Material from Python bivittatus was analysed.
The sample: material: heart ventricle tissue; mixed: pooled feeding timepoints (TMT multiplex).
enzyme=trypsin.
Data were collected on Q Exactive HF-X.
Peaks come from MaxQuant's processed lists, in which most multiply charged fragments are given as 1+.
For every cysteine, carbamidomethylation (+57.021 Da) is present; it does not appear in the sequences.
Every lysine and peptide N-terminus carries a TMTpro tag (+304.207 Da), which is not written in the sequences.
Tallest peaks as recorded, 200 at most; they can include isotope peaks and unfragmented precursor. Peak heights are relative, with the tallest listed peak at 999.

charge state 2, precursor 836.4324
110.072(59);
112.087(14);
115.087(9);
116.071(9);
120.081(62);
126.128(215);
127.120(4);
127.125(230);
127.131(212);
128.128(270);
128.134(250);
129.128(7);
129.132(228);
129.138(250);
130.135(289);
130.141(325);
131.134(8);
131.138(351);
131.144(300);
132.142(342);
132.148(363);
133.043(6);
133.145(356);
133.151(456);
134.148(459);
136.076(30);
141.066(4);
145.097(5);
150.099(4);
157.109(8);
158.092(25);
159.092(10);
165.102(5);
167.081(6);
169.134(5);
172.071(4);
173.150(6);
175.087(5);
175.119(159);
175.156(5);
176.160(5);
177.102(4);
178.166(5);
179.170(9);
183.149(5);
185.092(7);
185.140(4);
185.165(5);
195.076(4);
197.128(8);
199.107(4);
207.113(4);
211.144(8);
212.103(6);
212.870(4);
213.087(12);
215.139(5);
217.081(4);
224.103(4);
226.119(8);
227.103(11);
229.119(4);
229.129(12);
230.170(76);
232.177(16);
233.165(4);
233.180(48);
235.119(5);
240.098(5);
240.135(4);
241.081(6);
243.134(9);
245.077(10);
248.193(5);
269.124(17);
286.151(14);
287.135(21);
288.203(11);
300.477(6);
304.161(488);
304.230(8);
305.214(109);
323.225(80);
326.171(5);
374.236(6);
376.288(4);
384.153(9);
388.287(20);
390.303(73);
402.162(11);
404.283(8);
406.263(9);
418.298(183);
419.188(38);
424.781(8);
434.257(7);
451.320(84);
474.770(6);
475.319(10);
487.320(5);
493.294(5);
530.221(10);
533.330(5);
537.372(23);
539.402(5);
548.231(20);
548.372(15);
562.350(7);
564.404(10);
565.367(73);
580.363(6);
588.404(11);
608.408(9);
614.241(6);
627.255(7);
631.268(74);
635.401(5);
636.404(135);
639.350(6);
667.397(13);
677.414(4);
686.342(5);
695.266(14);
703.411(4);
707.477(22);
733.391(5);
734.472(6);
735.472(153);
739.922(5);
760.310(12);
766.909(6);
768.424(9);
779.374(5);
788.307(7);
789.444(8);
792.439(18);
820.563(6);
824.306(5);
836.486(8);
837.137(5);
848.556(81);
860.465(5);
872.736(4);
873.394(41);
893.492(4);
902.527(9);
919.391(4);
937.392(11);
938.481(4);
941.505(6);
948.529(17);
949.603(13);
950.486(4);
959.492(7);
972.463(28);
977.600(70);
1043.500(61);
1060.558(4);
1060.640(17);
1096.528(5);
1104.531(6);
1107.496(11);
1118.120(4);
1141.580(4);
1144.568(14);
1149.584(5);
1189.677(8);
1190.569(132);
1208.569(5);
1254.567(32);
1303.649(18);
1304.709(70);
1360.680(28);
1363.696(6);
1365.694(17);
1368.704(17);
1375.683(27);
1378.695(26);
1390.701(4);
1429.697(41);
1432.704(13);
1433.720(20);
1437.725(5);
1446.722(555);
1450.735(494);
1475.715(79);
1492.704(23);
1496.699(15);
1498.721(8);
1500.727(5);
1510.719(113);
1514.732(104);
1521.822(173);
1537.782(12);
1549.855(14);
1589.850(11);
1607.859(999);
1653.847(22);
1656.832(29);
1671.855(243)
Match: LFAVLEM(+15.99)EDER (prob. 99%)
Modified residues: oxidation on M7
Intensity explained: 65%
Bond coverage: 10 of 10
Species: Python bivittatus
Assigned peaks:
| m/z | ion |
|---|---|
| 112.087 | Imm-R-NH3 |
| 120.081 | Imm-F |
| 126.128 | reporter ion |
| 127.120 | reporter ion |
| 127.125 | reporter ion |
| 127.131 | reporter ion |
| 128.128 | reporter ion |
| 128.134 | reporter ion |
| 129.128 | reporter ion |
| 129.132 | reporter ion |
| 129.138 | reporter ion |
| 130.135 | reporter ion |
| 130.141 | reporter ion |
| 131.134 | reporter ion |
| 131.138 | reporter ion |
| 131.144 | reporter ion |
| 132.142 | reporter ion |
| 132.148 | reporter ion |
| 133.145 | reporter ion |
| 133.151 | reporter ion |
| 134.148 | reporter ion |
| 157.109 | y1-H2O |
| 158.092 | y1-NH3 |
| 175.119 | y1 |
| 286.151 | y2-H2O |
| 287.135 | y2-NH3 |
| 304.161 | y2 |
| 305.214 | whole tag |
| 390.303 | a1 |
| 402.162 | y3-NH3 |
| 418.298 | b1 |
| 419.188 | y3 |
| 530.221 | y4-H2O |
| 537.372 | a2 |
| 548.231 | y4 |
| 565.367 | b2 |
| 608.408 | a3 |
| 631.268 | y5-CH4SO |
| 636.404 | b3 |
| 695.266 | y5 |
| 707.477 | a4 |
| 735.472 | b4 |
| 760.310 | y6-CH4SO |
| 820.563 | a5 |
| 824.306 | y6 |
| 848.556 | b5 |
| 873.394 | y7-CH4SO |
| 919.391 | y7-H2O |
| 937.392 | y7 |
| 949.603 | a6 |
| 972.463 | y8-CH4SO |
| 977.600 | b6 |
| 1043.500 | y9-CH4SO |
| 1060.640 | b7-CH4SO |
| 1107.496 | y9 |
| 1189.677 | b8-CH4SO |
| 1190.569 | y10-CH4SO |
| 1254.567 | y10 |
| 1304.709 | b9-CH4SO |
| 1368.704 | b9 |
| 1671.855 | p |